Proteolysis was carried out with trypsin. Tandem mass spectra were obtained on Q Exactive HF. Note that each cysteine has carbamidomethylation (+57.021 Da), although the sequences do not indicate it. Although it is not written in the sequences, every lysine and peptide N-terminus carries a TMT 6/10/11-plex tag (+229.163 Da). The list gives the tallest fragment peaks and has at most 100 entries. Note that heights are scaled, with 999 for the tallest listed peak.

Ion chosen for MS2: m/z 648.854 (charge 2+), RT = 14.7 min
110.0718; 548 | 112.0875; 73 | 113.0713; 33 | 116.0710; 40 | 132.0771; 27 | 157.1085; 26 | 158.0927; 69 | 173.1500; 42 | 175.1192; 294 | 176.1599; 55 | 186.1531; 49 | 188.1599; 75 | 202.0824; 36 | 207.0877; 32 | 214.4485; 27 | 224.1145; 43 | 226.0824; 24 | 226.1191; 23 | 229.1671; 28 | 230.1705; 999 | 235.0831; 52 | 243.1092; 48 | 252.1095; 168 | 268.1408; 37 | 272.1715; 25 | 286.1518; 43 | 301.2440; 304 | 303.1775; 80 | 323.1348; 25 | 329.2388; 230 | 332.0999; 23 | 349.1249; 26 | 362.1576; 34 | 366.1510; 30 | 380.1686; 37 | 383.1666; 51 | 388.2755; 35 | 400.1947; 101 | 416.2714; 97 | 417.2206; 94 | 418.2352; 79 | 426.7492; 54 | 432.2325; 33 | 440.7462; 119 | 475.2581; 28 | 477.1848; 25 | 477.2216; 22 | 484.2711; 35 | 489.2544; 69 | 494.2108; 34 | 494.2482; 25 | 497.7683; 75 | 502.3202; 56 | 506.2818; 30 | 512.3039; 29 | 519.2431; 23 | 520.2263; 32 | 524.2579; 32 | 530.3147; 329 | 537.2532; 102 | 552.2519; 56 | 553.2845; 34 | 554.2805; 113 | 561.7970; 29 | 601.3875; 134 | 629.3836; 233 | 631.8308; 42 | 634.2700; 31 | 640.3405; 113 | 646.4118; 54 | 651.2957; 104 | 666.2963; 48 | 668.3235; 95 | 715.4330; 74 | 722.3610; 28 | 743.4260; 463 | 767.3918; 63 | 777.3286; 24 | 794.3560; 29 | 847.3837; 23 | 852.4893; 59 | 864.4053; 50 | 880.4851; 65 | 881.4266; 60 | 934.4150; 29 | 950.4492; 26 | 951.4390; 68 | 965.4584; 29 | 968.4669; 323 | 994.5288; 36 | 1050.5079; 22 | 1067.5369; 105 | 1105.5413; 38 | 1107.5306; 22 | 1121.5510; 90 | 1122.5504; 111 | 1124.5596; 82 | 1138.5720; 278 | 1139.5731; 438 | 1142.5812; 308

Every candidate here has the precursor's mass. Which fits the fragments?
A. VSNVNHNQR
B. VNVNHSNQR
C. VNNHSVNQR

(A)
Per candidate, the matched b and y ions number 18 for A, 10 for B and 10 for C.

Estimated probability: 99%
Identified fragments: 110.0718 -> Imm-H; 112.0875 -> Imm-R-NH3; 157.1085 -> y1-H2O; 158.0927 -> y1-NH3; 175.1192 -> y1; 202.0824 -> internal-SN; 224.1145 -> internal-NH-CO; 230.1705 -> tag ion; 243.1092 -> internal-NQ; 252.1095 -> internal-NH; 286.1518 -> y2-NH3; 301.2440 -> a1; 303.1775 -> y2; 329.2388 -> b1; 366.1510 -> internal-NHN; 380.1686 -> internal-HNQ; 388.2755 -> a2; 400.1947 -> y3-NH3; 416.2714 -> b2; 417.2206 -> y3; 432.2325 -> b6-NH3++; 440.7462 -> b6++; 489.2544 -> b7-NH3++; 494.2108 -> internal-NHNQ; 497.7683 -> b7++; 502.3202 -> a3; 512.3039 -> b3-H2O; 530.3147 -> b3; 537.2532 -> y4-NH3; 553.2845 -> b8-NH3++; 554.2805 -> y4; 561.7970 -> b8++; 601.3875 -> a4; 629.3836 -> b4; 640.3405 -> parent-NH3++; 651.2957 -> y5-NH3; 668.3235 -> y5; 715.4330 -> a5; 743.4260 -> b5; 767.3918 -> y6; 852.4893 -> a6; 864.4053 -> y7-NH3; 880.4851 -> b6; 881.4266 -> y7; 950.4492 -> y8-H2O; 951.4390 -> y8-NH3; 968.4669 -> y8; 994.5288 -> b7